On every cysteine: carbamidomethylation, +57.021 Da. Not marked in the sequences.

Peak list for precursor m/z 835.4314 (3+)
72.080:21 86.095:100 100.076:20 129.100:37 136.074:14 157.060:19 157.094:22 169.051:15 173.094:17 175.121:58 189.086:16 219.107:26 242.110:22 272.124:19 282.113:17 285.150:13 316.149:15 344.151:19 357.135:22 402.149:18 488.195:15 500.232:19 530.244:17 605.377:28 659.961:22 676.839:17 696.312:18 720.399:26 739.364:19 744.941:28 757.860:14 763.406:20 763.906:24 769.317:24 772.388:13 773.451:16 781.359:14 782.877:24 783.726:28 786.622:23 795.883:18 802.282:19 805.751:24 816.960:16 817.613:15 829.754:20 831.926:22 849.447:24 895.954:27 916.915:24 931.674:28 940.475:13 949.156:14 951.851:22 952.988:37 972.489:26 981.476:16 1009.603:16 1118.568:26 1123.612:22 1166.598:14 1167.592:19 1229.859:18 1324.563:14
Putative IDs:
- ATSDLLLVQSDLYTLEDGFIIR, carrying a sodium ion in place of a proton (+21.982 Da) at an undetermined site (40%)
- another sequence or form (60%)
Annotated peaks:
- 72.080: immonium V
- 86.095: immonium L/I
- 136.074: immonium Y
- 173.094: b(2)
- 175.121: y(1)
- 242.110: b(3)-H2O
- 316.149: int SDL
- 357.135: b(4)-H2O
- 605.377: y(5)
- 720.399: y(6)
- 829.754: parent-NH3(3+)
- 849.447: y(7)
- 895.954: y(15)(2+)
- 1166.598: y(20)(2+)

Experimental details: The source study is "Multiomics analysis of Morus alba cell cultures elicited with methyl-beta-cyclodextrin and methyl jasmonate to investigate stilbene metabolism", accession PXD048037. Source organism: Morus alba. Conditions of this sample: material: suspension culture cells; extract: total protein, phenol extraction, tryptic digest; time: 24 h. Digest: trypsin. Mass spectrometer: 6550 iFunnel Q-TOF LC/MS. Fragmentation method: CID.